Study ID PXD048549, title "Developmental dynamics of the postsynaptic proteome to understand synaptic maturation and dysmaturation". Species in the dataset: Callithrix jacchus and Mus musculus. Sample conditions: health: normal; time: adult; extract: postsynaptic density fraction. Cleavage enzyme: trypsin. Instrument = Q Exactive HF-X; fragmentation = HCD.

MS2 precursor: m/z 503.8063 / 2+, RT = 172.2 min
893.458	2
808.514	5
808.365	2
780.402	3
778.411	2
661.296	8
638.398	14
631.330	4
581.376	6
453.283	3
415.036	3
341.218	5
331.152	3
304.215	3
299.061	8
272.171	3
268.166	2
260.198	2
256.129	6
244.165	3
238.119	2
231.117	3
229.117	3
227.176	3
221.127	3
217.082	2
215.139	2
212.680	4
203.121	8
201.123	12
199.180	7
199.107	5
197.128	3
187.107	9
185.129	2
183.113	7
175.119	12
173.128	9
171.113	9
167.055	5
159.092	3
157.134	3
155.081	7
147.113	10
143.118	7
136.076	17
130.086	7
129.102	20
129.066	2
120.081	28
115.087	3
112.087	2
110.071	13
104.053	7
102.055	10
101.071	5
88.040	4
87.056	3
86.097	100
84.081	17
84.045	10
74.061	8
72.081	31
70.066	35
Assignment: TPGIGPVLPR 0.99
PTMs: none; Calculated mass: 1005.5971 Da; Mass error: +0.9 ppm; Intensity explained: 45%; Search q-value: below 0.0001; Protein: FYVE, RhoGEF and PH domain containing 4 (FGD4, A0A2R8MJD6); Protein's organism: Callithrix jacchus; Order not fixed by the main ion series: P6-L8
Marked peaks: [(70.07, "immonium P"), (72.08, "immonium V"), (74.06, "a1+"), (86.10, "immonium L/I"), (112.09, "immonium R-NH3"), (155.08, "int PG"), (171.11, "a2+"), (175.12, "y1+"), (197.13, "int PV"), (199.11, "b2+"), (238.12, "b3-H2O+"), (256.13, "b3+"), (268.17, "int PGI"), (272.17, "y2+"), (453.28, "y9++"), (581.38, "y5+"), (638.40, "y6+")]